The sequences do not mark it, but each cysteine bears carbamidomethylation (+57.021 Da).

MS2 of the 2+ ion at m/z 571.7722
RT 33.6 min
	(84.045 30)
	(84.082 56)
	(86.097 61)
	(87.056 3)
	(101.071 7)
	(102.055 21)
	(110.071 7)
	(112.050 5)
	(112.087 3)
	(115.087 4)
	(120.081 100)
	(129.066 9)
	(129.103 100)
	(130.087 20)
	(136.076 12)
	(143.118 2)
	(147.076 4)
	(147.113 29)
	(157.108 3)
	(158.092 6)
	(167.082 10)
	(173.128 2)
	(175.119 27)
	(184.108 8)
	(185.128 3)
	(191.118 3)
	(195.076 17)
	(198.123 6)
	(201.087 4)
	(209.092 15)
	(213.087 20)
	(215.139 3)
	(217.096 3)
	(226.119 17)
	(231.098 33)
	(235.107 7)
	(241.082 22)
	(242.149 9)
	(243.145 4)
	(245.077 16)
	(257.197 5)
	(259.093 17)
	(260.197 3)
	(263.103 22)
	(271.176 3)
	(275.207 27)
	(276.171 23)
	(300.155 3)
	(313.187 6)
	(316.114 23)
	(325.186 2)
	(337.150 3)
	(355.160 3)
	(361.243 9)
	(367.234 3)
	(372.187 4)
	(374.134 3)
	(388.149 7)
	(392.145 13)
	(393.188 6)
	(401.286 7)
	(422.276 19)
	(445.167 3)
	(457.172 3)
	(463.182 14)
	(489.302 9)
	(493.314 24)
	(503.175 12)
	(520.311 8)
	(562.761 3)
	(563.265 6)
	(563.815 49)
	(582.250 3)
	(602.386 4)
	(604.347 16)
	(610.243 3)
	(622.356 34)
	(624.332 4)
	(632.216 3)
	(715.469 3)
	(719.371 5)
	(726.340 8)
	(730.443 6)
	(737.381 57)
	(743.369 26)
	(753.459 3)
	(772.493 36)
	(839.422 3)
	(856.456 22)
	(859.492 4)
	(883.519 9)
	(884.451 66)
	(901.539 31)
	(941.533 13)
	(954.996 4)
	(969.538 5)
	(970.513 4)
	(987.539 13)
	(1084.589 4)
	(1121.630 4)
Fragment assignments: 147.113: y1, 275.207: y2, 422.276: y3, 493.314: y4, 622.356: y5, 737.381: y6, 884.451: y7, 259.093: b2, 129.103: y1-18, 130.087: y1-17, 257.197: y2-18, 604.347: y5-18, 719.371: y6-18, 241.082: b2-18, 388.149: b3-18, 503.175: b4-18, 632.216: b5-18, 102.055: a1, 231.098: a2, 562.761: precursor-18(2+), 316.114: internal DEA, 374.134: internal EFD-18, 392.145: internal EFD, 463.182: internal FDEA, 84.045: immonium E-18, 84.082: immonium K-17, 120.081: immonium F
Plausible peptides:
* EEFDEAFKK (0.99)
Modifications: none
Precursor mass error: +0.6 ppm
Matched intensity: 53%
Backbone bonds with an ion: 7 of 8
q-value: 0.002
Protein match: Alanine--tRNA ligase (alaS, A0A0B7GYM9)
Likely co-fragmented peptide: NKEGLLQTLK (2+, m/z 572.34): 243.145: b2, 260.197: y2, 361.243: y3, 372.187: b3, 489.302: y4, 602.386: y5, 715.469: y6, 772.493: y7, 901.539: y8

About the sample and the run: Sample conditions: organism: Treponema phagedenis; material: cell pellet. Digestion of the proteins employed trypsin. Analysis was carried out on Q Exactive.